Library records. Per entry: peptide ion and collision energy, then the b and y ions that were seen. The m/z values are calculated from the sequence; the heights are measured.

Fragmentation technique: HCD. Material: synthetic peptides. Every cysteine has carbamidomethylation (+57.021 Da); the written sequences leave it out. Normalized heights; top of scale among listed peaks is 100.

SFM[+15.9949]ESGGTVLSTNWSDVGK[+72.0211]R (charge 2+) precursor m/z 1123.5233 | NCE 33
175.119 28 y1
235.108 8 b2
375.235 4 y2
382.143 17 b3
432.257 42 y3
511.186 10 b4
531.325 62 y4
646.352 11 y5
655.239 6 b6
712.261 5 b7
733.384 27 y6
813.308 4 b8
919.463 23 y7
1033.506 28 y8
1134.554 34 y9
1221.586 100 y10
1334.670 82 y11
1433.738 34 y12
1534.786 11 y13
1591.807 13 y14
1648.829 25 y15
1735.861 19 y16
1864.904 7 y17

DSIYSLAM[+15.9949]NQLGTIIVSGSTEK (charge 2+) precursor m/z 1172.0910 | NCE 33
147.113 29 y1
203.066 13 b2
316.150 26 b3
521.257 38 y5
608.289 100 y6
707.357 57 y7
820.441 48 y8
1091.594 57 y11
1204.678 23 y12
1446.780 20 y14
1664.852 21 y16

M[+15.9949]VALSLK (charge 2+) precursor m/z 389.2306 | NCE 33
147.113 100 y1
260.197 5 y2
318.148 5 b3
347.229 68 y3
460.313 7 y4
518.264 12 b5
630.419 5 y6

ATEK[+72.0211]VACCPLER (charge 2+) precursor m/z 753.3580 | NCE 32
173.092 16 b2
175.119 100 y1
302.135 5 b3
304.162 21 y2
416.697 7 b7^2
417.246 2 y3
502.251 36 b4
514.298 29 y4
545.239 3 b9^2
601.319 9 b5
667.316 12 y10^2
674.329 2 y5
834.360 2 y6
1333.624 4 y10

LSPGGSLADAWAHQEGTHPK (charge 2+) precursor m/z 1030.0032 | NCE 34
147.113 43 y1
201.123 36 b2
244.166 66 y2
355.198 40 b4
539.294 28 y5
929.945 100 y18^2
933.454 36 y8
1004.491 35 y9
1190.570 73 y10
1261.607 47 y11
1376.634 39 y12
1447.671 51 y13

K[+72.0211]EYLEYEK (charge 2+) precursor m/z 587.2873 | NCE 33
147.113 100 y1
276.155 20 y2
330.166 29 b2
439.219 16 y3
493.229 13 b3
568.261 9 y4
681.345 8 y5
844.409 20 y6

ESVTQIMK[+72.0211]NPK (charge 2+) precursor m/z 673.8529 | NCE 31
147.113 100 y1
217.082 24 b2
244.166 81 y2
316.150 17 b3
345.186 7 y5^2
358.208 53 y3
401.728 10 y6^2
417.198 25 b4
545.257 52 b5
558.325 36 y4
658.341 16 b6
689.365 88 y5
789.381 11 b7
802.449 88 y6
930.508 59 y7
1031.555 41 y8
1103.540 8 b9
1130.624 2 y9

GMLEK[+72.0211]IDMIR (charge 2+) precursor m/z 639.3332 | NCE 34
175.119 53 y1
189.069 43 b2
288.203 14 y2
302.153 16 b3
419.243 40 y3
424.239 4 y6^2
431.196 4 b4
488.760 3 y7^2
534.270 64 y4
545.302 3 y8^2
631.312 4 b5
647.354 90 y5
847.471 100 y6
976.513 92 y7
1089.597 52 y8

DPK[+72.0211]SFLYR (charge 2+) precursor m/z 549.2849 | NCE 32
175.119 25 y1
213.087 7 b2
338.182 19 y2
413.203 30 b3
443.245 7 y6^2
451.266 16 y3
462.229 1 b7^2
491.771 43 y7^2
500.235 6 b4
598.335 25 y4
647.304 1 b5
685.367 100 y5
885.483 27 y6
923.451 1 b7
982.536 3 y7

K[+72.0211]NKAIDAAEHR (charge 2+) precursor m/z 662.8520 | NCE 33
175.119 41 y1
312.178 35 y2
315.166 100 b2
441.220 12 y3
505.773 10 y9^2
512.258 20 y4
583.295 50 y5
698.322 85 y6
1010.538 10 y9

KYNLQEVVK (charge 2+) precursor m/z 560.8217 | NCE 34
147.113 100 y1
246.181 35 y2
292.166 11 b2
345.250 12 y3
474.292 12 y4
602.351 11 y5
647.351 13 b5
715.435 11 y6
776.394 30 b6
829.478 59 y7
875.462 24 b7
992.541 58 y8

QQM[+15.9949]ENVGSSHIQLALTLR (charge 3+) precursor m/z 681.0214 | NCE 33
175.119 100 y1
288.203 28 y2
532.832 28 y9^2
573.372 30 y5
648.375 46 y12^2
686.456 46 y6
754.931 19 y14^2
814.515 85 y7
927.599 57 y8
1295.743 24 y12

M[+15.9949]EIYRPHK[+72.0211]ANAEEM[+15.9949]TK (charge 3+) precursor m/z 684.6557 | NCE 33
147.113 31 y1
248.160 28 y2
277.085 59 b2
355.171 7 b5^2
390.169 50 b3
395.196 20 y3
472.226 9 b7^2
524.238 23 y4
572.284 29 b8^2
607.803 13 b9^2
623.790 9 y10^2
653.281 12 y5
664.824 14 b10^2
672.317 11 y11^2
700.343 17 b11^2
709.334 14 b5
724.318 18 y6
750.367 29 y12^2
764.864 11 b12^2
806.387 6 b6
829.386 20 b13^2
831.899 100 y13^2
838.361 38 y7
888.441 85 y14^2
909.398 52 y8
943.445 34 b7
952.962 22 y15^2
1109.514 17 y9
1246.573 7 y10
1343.626 7 y11